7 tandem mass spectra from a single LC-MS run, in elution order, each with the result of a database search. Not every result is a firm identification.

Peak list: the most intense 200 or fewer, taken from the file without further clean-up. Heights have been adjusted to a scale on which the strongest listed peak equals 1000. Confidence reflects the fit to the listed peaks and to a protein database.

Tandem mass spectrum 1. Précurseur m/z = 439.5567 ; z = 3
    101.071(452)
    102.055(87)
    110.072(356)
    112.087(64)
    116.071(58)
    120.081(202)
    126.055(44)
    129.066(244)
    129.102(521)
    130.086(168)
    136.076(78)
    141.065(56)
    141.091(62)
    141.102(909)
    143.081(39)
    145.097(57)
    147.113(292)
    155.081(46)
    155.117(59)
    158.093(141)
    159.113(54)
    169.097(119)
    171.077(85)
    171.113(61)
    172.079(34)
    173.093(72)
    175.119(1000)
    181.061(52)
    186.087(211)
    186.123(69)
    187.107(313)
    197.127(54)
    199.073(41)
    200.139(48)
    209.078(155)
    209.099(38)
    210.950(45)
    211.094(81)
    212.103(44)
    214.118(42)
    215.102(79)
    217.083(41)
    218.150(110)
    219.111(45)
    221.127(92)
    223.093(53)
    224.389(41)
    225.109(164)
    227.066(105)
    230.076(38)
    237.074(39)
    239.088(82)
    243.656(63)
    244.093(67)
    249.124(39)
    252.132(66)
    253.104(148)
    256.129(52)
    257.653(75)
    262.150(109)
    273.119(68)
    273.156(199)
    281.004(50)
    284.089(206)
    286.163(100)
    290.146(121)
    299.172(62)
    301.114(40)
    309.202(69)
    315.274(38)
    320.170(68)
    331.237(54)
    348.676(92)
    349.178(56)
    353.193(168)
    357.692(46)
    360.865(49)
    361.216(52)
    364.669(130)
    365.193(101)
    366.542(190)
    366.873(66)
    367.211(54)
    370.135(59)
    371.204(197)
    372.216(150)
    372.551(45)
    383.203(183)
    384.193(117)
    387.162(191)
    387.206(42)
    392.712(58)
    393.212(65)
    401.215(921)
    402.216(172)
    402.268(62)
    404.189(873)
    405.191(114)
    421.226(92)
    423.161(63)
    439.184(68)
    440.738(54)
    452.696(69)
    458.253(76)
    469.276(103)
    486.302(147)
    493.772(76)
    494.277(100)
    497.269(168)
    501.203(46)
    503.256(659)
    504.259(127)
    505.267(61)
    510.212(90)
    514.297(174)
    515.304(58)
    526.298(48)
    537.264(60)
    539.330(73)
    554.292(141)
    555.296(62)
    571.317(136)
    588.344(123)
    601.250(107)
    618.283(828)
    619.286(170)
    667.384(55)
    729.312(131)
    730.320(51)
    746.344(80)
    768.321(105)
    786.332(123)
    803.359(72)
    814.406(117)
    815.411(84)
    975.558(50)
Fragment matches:
y1 +R: 175.12
y2 +D: 290.15
y3 +N: 404.19
y4 +V: 503.26
y4++: 252.13
y5 +D: 618.28
y6 +Q: 746.34
y7 +G: 803.36
b1 +(cam)-K: 186.12
b2 +S: 273.16
b3 +Q: 401.22
b4 +L: 514.30
b4++: 257.65
b5 +G: 571.32
b5++: 286.16
b7 +QD: 814.41
y1-NH3: 158.09
y2-NH3: 273.12
y3-NH3: 387.16
y6-NH3: 729.31
y6-H2O++: 364.67
y7-NH3: 786.33
b2-NH3: 256.13
b3-H2O: 383.20
b4-NH3: 497.27
b5-NH3: 554.29
a4: 486.30
internal LG: 171.11
internal GQ: 186.09
internal DV-CO: 187.11
internal VN: 214.12
internal DV: 215.10
internal ND: 230.08
internal QD: 244.09
internal QLG: 299.17
internal GQD: 301.11
immonium Q: 101.07
immonium R-NH3: 112.09
b3 isotope: 402.22
y3 isotope: 405.19
y4 isotope: 504.26
y4 2nd isotope: 505.27
b4 isotope: 515.30
b5-NH3 isotope: 555.30
y5 isotope: 619.29
y6-NH3 isotope: 730.32
b7 isotope: 815.41
Proposed sequence: (cam)-KSQLGQDVNDR [fair, 80%] / K(cam)SQLGQDVNDR [speculative, 10%]
Too few site-determining ions to place the modification firmly.

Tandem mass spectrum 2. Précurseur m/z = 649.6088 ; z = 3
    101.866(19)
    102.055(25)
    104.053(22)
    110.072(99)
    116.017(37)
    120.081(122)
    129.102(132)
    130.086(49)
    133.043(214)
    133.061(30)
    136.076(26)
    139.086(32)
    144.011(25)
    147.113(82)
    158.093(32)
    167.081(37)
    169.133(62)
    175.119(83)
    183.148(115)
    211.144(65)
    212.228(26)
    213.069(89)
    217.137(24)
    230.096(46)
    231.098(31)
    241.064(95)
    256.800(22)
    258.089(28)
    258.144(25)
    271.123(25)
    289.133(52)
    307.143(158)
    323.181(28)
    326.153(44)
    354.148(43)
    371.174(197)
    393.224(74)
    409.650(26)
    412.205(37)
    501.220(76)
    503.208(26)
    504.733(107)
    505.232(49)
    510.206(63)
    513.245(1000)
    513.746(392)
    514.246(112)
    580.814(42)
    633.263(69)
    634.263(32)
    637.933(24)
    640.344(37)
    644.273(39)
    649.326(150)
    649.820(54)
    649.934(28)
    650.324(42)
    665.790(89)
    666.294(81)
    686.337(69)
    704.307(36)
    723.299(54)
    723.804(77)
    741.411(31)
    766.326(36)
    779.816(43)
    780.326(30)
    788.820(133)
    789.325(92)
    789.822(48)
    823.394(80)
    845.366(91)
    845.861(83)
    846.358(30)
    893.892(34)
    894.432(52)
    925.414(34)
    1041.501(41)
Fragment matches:
y1 +K: 147.11
y2 +C(cam): 307.14
y4 +GH: 501.22
y5 +K(cam): 686.34
y6 +H: 823.39
y6++: 412.21
y7 +A: 894.43
y8 +F: 1041.50
y10++ +C(cam)E: 665.79
y11++ +D: 723.30
y12++ +M: 788.82
y13++ +L: 845.37
y14++ +P: 893.89
b2 +C(cam)P: 258.09
b3 +L: 371.17
b11++: 723.80
y1-H2O: 129.10
y1-NH3: 130.09
y2-H2O: 289.13
y12-H2O++: 779.82
a1: 133.04
a2: 230.10
internal PL-CO: 183.15
internal PL: 211.14
internal HK(cam): 323.18
immonium E: 102.06
immonium M: 104.05
immonium H: 110.07
immonium F: 120.08
y10++ isotope: 666.29
y12++ isotope: 789.33
y12++ 2nd isotope: 789.82
y13++ isotope: 845.86
y13++ 2nd isotope: 846.36
Proposed sequence: C(cam)PLMDC(cam)EFAHK(cam)GHC(cam)K [fair, 65%] / C(cam)PLMDC(cam)EFAHKGH(cam)C(cam)K [speculative, 10%] / none of these [speculative, 25%]
Too few site-determining ions to place the modification firmly.

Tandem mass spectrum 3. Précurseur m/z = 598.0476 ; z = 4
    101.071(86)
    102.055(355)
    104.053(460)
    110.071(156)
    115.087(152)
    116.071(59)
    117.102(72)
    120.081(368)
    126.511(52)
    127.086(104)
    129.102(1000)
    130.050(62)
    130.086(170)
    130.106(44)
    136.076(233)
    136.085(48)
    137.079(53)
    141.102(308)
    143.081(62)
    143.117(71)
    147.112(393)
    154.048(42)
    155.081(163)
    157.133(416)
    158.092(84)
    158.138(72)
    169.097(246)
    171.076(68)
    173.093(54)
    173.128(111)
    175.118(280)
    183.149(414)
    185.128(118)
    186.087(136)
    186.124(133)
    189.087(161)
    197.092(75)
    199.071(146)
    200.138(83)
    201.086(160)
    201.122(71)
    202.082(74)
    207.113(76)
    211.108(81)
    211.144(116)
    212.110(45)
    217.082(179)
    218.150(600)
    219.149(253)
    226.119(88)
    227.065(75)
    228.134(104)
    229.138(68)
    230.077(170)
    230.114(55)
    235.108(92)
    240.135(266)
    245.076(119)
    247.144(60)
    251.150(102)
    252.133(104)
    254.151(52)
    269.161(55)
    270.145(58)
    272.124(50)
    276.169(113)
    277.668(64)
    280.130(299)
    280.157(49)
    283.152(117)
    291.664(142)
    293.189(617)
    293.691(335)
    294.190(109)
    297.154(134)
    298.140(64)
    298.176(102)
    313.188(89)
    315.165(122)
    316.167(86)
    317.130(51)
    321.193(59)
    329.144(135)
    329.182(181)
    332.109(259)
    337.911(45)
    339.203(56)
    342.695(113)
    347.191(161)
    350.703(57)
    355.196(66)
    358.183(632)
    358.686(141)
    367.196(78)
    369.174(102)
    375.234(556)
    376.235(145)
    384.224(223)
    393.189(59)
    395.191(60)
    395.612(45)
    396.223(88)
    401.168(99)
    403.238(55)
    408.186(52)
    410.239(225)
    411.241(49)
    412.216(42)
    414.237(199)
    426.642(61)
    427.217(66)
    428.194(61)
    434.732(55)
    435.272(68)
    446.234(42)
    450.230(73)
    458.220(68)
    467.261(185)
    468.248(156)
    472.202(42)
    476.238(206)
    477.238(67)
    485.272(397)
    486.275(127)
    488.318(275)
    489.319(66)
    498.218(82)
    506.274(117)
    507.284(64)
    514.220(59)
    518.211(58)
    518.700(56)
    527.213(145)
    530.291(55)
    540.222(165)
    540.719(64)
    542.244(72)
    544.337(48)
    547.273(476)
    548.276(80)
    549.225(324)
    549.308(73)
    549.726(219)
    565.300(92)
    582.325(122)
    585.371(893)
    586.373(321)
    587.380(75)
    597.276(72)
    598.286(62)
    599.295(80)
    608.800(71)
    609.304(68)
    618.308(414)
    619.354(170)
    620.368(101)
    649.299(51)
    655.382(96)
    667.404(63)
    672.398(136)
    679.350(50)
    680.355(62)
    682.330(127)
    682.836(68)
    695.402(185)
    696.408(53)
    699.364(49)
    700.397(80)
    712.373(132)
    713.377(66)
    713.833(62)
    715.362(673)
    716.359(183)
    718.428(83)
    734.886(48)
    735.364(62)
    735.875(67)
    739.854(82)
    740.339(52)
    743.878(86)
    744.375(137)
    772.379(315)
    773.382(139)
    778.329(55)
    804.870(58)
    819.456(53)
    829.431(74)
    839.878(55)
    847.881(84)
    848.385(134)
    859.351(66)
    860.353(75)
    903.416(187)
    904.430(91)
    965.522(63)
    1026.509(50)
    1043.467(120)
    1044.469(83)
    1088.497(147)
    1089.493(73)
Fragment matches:
y1 +K: 147.11
y2 +A: 218.15
y3 +E: 347.19
y4 +E: 476.24
y5 +A: 547.27
y6 +A: 618.31
y7 +P: 715.36
y7++: 358.18
y8 +G: 772.38
y9 +M: 903.42
y11 +GQ: 1088.50
y12++ +K: 608.80
y13++ +F: 682.33
y14++ +D: 739.85
y16++ +SE: 847.88
b2 +(cam)-EK: 315.17
b3 +V: 414.24
b4 +A: 485.27
b5 +P: 582.33
b5++: 291.66
b6 +L: 695.40
b9 +SED: 1026.51
b13++: 743.88
y1-H2O: 129.10
y1-NH3: 130.09
y2-H2O: 200.14
y2-NH3: 201.12
y3-H2O: 329.18
y4-H2O: 458.22
b2-H2O: 297.15
b2-NH3: 298.14
b3-H2O: 396.22
b4-H2O: 467.26
b4-NH3: 468.25
b5-NH3: 565.30
b5-NH3++: 283.15
b6-H2O++: 339.20
b13-H2O++: 734.89
b13-NH3++: 735.36
internal GPA: 226.12
internal PAA: 240.14
internal AAE: 272.12
internal PLS: 298.18
internal SED: 332.11
internal PAAE: 369.17
internal AAEE: 401.17
internal PLSE: 427.22
internal PAAEE: 498.22
internal PLSED: 542.24
immonium Q: 101.07
immonium E: 102.06
immonium M: 104.05
immonium F: 120.08
y1-H2O isotope: 130.11
y7++ isotope: 358.69
y4 isotope: 477.24
b4 isotope: 486.28
y5 isotope: 548.28
y12++ isotope: 609.30
y13++ isotope: 682.84
b6 isotope: 696.41
y7 isotope: 716.36
b13++ isotope: 744.38
y8 isotope: 773.38
y16++ isotope: 848.39
y11 isotope: 1089.49
Proposed sequence: (cam)-EKVAPLSEDFKGQMGPAAEEAK [tentative, 40%] / EK(cam)VAPLSEDFKGQMGPAAEEAK [speculative, 30%] / none of these [speculative, 30%]
Too few site-determining ions to place the modification firmly.

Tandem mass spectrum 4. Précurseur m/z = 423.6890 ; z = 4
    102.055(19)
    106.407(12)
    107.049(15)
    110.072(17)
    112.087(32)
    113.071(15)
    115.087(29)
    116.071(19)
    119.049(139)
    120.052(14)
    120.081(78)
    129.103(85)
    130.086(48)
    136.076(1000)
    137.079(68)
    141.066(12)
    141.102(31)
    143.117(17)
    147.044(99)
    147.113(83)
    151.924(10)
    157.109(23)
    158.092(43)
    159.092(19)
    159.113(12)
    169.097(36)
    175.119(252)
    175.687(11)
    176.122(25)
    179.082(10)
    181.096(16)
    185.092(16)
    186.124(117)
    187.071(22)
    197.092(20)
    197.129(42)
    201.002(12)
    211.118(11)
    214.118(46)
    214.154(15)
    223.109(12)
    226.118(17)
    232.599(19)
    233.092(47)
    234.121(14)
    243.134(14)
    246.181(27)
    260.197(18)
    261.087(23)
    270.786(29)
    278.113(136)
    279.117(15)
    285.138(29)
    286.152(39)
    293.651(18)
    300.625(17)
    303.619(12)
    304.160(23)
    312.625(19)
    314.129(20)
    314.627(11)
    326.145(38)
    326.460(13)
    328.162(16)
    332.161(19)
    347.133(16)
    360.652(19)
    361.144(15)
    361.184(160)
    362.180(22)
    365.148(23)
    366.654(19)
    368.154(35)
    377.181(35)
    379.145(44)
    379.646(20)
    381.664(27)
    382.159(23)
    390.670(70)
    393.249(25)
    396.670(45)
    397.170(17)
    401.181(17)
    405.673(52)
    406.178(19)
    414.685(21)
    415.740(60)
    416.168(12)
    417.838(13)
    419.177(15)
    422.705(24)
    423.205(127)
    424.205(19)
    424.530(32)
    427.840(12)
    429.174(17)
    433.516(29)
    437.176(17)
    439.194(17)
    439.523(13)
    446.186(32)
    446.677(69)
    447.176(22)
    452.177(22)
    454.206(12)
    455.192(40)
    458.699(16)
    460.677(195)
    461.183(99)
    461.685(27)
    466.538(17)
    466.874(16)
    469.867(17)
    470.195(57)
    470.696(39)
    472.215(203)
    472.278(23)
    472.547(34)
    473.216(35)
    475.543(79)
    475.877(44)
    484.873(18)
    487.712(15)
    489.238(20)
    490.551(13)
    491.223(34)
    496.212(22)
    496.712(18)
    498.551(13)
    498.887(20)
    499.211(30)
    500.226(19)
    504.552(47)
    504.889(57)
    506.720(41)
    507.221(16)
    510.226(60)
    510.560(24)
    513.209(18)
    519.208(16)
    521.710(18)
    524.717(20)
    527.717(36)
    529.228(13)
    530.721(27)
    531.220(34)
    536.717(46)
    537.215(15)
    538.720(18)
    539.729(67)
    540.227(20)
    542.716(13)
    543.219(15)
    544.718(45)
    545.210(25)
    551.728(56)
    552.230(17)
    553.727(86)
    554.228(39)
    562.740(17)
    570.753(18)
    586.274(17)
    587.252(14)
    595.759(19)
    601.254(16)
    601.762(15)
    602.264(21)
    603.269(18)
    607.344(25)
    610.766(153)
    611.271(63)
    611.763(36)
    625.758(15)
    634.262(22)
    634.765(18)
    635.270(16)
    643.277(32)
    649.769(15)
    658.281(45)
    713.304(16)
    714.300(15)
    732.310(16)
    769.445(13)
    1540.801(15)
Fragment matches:
y1 +R: 175.12
y2 +E: 304.16
y3 +G: 361.18
y3++: 181.10
y4 +Q: 489.24
y5++ +P: 293.65
y8++ +E(ca)VS: 470.20
y9++ +Y: 551.73
y10++ +V: 601.25
y11++ +N: 658.28
b2 +YN: 278.11
b3 +V: 377.18
b4 +N: 491.22
y1-H2O: 157.11
y1-NH3: 158.09
y2-H2O: 286.15
y4-NH3: 472.22
y5-NH3++: 285.14
y6-H2O++: 328.16
y9-H2O++: 542.72
y9-NH3++: 543.22
y11-NH3++: 649.77
b2-NH3: 261.09
immonium E: 102.06
immonium R-NH3: 112.09
immonium Y: 136.08
immonium Y isotope: 137.08
y1 isotope: 176.12
b2 isotope: 279.12
y8++ isotope: 470.70
y4-NH3 isotope: 473.22
y9++ isotope: 552.23
Proposed sequence: YNVNVYEVSPQGER with a calcium ion in place of two protons (+37.947 Da) (unlocalised) [good, 90%]

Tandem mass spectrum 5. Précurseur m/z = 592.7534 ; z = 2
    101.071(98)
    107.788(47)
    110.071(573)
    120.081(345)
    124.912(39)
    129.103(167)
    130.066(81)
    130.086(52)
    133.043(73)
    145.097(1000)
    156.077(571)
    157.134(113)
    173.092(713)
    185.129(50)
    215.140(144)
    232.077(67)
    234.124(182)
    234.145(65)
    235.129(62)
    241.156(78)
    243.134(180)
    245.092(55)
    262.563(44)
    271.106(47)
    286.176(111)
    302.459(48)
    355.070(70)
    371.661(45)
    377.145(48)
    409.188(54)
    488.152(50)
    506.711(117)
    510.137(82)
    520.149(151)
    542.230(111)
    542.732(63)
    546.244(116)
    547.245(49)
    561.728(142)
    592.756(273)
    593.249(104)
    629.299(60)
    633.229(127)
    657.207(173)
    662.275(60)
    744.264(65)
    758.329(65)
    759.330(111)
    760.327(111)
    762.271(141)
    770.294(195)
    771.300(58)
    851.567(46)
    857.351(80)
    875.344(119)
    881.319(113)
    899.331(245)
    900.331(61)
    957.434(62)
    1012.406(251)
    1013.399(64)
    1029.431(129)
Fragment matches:
y1 +H: 156.08
y4 +GC(cam)D(na): 510.14
y5 +F: 657.21
y6 +L: 770.29
y7 +E: 899.33
y8++ +L: 506.71
y9++ +A: 542.23
b2 +TA: 173.09
b3 +L: 286.18
b9: 1029.43
y7-H2O: 881.32
a2: 145.10
prec++: 592.76
internal AL-CO: 157.13
internal AL: 185.13
internal LE-CO: 215.14
internal LE: 243.13
internal GC(cam)D(na): 355.07
immonium H: 110.07
immonium F: 120.08
immonium C(cam): 133.04
y9++ isotope: 542.73
y6 isotope: 771.30
y7 isotope: 900.33
Proposed sequence: TALELFGC(cam)DH + a sodium ion in place of a proton (+21.982 Da) (site open) [good, 90%]

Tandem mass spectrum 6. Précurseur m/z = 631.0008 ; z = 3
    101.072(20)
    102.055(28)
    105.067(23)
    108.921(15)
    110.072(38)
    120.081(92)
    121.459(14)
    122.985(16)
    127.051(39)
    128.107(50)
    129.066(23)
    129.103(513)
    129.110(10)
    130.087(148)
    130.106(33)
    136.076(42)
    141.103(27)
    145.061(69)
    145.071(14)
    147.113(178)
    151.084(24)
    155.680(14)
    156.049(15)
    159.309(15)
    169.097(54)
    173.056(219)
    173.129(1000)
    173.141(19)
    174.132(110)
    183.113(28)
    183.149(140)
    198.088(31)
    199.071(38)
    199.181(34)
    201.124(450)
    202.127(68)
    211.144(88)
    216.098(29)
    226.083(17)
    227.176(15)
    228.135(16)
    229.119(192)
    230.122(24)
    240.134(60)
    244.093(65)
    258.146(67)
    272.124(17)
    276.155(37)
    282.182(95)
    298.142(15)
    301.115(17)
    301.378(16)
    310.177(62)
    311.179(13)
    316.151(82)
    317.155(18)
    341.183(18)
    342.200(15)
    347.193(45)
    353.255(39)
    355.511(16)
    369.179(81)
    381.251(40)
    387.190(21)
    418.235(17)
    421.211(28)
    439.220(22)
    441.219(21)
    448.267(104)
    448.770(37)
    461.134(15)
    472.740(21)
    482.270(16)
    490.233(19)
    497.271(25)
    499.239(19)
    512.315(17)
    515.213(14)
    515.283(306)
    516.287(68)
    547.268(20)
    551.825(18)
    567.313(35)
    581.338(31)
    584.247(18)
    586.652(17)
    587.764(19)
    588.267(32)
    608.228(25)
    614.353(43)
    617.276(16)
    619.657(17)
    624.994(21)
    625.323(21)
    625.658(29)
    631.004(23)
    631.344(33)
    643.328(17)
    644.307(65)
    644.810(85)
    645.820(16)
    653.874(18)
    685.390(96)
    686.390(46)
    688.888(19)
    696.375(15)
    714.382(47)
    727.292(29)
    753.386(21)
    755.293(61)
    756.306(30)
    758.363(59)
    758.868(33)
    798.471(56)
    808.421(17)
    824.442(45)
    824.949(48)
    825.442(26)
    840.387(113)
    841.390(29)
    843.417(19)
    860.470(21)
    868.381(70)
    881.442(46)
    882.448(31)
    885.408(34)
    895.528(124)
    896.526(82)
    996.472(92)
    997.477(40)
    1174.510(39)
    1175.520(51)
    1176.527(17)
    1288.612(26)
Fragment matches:
y1 +K: 147.11
y2 +E: 276.16
y3 +A: 347.19
y4 +A: 418.24
y5 +P: 515.28
y5++: 258.15
y6 +V: 614.35
y7 +A: 685.39
y8 +L: 798.47
y9 +P: 895.53
y9++: 448.27
y10++ +K: 512.32
b2 +DG: 173.06
b3 +A: 244.09
b4 +G: 301.12
b7 +D(na)VA: 608.23
b8 +F: 755.29
b9 +I: 868.38
b10 +K: 996.47
b11++ +P: 547.27
b17++: 808.42
y1-H2O: 129.10
y1-NH3: 130.09
y5-H2O: 497.27
b3-H2O: 226.08
b10-NH3++: 490.23
a2: 145.06
a3: 216.10
a9: 840.39
prec-H2O+++: 624.99
prec+++: 631.00
internal PAA: 240.13
internal AAE: 272.12
internal PLA: 282.18
internal PAAE: 369.18
internal PLAV: 381.25
immonium E: 102.06
immonium F: 120.08
y1-H2O isotope: 130.11
y9++ isotope: 448.77
y5 isotope: 516.29
prec-H2O+++ isotope: 625.32
prec-H2O+++ 2nd isotope: 625.66
prec+++ isotope: 631.34
y7 isotope: 686.39
a9 isotope: 841.39
y9 isotope: 896.53
b10 isotope: 997.48
Proposed sequence: DGAGDVAFIKPLAVPAAEK + a sodium ion in place of a proton (+21.982 Da) (site open) [good, 90%]

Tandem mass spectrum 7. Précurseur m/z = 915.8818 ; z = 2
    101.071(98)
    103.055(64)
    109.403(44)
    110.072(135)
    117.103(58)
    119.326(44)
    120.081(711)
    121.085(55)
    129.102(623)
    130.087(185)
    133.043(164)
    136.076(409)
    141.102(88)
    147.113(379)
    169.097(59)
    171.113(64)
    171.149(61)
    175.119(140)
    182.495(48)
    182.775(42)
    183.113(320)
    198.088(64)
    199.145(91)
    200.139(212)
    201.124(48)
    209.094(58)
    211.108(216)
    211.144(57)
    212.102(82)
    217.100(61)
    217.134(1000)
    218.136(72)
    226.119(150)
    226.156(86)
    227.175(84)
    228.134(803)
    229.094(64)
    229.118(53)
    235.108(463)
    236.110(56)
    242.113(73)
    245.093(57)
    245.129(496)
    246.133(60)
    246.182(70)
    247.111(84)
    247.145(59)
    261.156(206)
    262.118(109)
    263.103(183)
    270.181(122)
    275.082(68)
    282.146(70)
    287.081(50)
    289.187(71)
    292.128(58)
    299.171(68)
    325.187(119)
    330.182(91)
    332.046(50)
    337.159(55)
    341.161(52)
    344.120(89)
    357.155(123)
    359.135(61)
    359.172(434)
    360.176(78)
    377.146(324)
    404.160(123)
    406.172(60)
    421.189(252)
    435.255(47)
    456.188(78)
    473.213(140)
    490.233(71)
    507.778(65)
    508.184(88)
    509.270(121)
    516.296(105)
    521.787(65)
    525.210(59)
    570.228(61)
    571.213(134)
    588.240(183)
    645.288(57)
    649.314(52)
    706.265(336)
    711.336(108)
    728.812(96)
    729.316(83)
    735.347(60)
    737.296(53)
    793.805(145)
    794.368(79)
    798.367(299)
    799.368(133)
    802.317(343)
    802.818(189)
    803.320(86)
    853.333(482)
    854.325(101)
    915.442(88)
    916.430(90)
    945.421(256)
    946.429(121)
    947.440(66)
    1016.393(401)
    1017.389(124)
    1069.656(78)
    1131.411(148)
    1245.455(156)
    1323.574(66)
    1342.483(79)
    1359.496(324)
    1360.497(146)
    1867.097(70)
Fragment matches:
y1 +K: 147.11
y2 +N: 261.16
y3 +C(cam): 421.19
y6 +N(-nh3)GM: 706.27
y7 +F: 853.33
y8 +Y: 1016.39
y9 +D: 1131.41
y10 +N: 1245.46
y11 +N: 1359.50
y13++ +PF: 802.32
b2 +IN: 228.13
b3 +P: 325.19
y1-H2O: 129.10
y1-NH3: 130.09
y3-NH3: 404.16
y11-NH3: 1342.48
y13-NH3++: 793.81
b2-NH3: 211.11
a2: 200.14
internal NND: 344.12
internal NPF: 359.17
internal NPFN: 473.21
internal PFNND: 588.24
immonium F: 120.08
immonium C(cam): 133.04
immonium Y: 136.08
immonium F isotope: 121.09
internal NPF isotope: 360.18
y13++ isotope: 802.82
y13++ 2nd isotope: 803.32
y8 isotope: 1017.39
y11 isotope: 1360.50
Proposed sequence: INPFNNDYFN(-nh3)GMC(cam)NK [fair, 70%] / none of these [speculative, 30%]

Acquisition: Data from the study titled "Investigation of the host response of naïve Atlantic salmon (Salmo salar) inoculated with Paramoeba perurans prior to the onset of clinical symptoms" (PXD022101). Sample: Salmo salar. Sample conditions: material: blood serum. The proteins had been digested by trypsin. Fragmentation: HCD; instrument: Q Exactive.